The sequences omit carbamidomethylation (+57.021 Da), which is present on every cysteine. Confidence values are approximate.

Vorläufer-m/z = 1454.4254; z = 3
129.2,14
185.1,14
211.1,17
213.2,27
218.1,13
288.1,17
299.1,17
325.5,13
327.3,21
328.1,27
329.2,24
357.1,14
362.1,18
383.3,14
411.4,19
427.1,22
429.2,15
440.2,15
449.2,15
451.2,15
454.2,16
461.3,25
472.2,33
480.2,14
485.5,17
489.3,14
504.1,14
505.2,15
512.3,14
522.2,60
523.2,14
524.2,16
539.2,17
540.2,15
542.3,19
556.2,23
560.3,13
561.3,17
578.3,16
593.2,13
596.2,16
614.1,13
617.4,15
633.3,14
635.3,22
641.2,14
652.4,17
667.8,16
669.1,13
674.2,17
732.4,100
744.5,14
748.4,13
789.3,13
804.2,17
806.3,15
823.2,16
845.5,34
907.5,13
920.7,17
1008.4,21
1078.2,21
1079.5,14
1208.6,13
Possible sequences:
1) AYSEALIAQHVTGTGVINPDLYNALVDNNVEAYLPLPHLR	90%
PTMs: none | Molecular formula: C197H306N52O60 | Monoisotopic mass: 4360.2492 Da | Backbone bonds with an ion: 10 of 39 | Protein's organism: Salmonella phage
Matched peaks: 213.2 = y3^2, 288.1 = y2, 451.2 = b4, 505.2 = y4-17 or y8^2, 522.2 = y4, 523.2 = y4+i, 635.3 = y5 or b6, 732.4 = y6, 748.4 = b7, 845.5 = y7, 1008.4 = y8, 1079.5 = y9, 1208.6 = y10

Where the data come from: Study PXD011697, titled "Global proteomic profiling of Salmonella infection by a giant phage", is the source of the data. This one is from Salmonella phage SPN3US. The sample: material: cells; medium: M9CA medium with glucose. Peptides were produced with trypsin as the protease. MS used: Orbitrap Fusion Lumos. MS2 resolution: low (0.5 m/z tolerance).